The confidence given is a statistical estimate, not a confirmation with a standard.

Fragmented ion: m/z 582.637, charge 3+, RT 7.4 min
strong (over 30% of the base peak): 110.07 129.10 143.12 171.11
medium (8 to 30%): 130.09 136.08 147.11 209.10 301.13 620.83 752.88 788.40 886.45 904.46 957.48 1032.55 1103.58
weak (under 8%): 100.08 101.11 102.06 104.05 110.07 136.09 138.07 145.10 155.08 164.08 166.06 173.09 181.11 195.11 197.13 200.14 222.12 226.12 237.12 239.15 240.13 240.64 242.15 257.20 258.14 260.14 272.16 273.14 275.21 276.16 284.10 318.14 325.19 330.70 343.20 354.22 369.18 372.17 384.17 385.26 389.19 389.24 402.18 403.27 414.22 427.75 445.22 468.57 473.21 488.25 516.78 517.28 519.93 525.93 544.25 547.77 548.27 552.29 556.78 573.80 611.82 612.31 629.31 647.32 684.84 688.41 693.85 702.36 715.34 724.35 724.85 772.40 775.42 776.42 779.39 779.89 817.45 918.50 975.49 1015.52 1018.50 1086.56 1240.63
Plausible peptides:
#1 AVATYHANTEREQKK: 99%
Chemical formula: C74H120N24O25; Monoisotopic mass: 1744.8856 Da; Bond coverage: 12 of 14; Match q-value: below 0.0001; Protein: SWI/SNF-related matrix-associated actin-dependent regulator of chromatin subfamily A member 4 (Smarca4, Q3TKT4); Protein positions: 503-517; Observed mass: 1744.889 Da; Order taken from the database: A1-V2, R11-E12
Fragment annotation:
y1	147.11
y2	275.21
y3	403.27
y5	688.41
y6	817.45
y7	918.50
y8	1032.55
y9	1103.58
y9^2	552.29
y10	1240.63
y10^2	620.83
y11^2	702.36
y12^2	752.88
y13^2	788.40
y13^3	525.93
b2	171.11
b3	242.15
b4	343.20
y1-H2O	129.10
y1-NH3	130.09
y2-H2O	257.20
y3-H2O	385.26
y4-NH3^2	258.14
y8-NH3	1015.52
y9-NH3	1086.56
y10-H2O^2	611.82
y10-NH3^2	612.31
y11-NH3^2	693.85
y13-H2O^2	779.39
y13-NH3^2	779.89
b4-H2O	325.19
b5-H2O	488.25
a2	143.12
int. AT-CO	145.10
int. AT-H2O	155.08
int. AT	173.09
int. HA-CO	181.11
int. HA	209.10
int. VAT	272.16
int. YH-CO	273.14
int. YH	301.13
int. YHA	372.17
int. TYH-H2O	384.17
int. TYH	402.18
int. ATYH	473.21
immonium K	101.11
immonium E	102.06
immonium H	110.07
immonium Y	136.08

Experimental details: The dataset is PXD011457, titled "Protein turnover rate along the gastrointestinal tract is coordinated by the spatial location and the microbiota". The sample originates from Mus musculus. Epithelial cells were lysed in boiling SDS buffer, digested with LysC by FASP and fractionated by SAX into pH fractions. Mucus samples were prepared by FASP with guanidinium chloride. Analysis was by nanoLC-MS/MS on a Q Exactive. The sample: fraction: SAX fraction pH 11. Fragmentation type: HCD.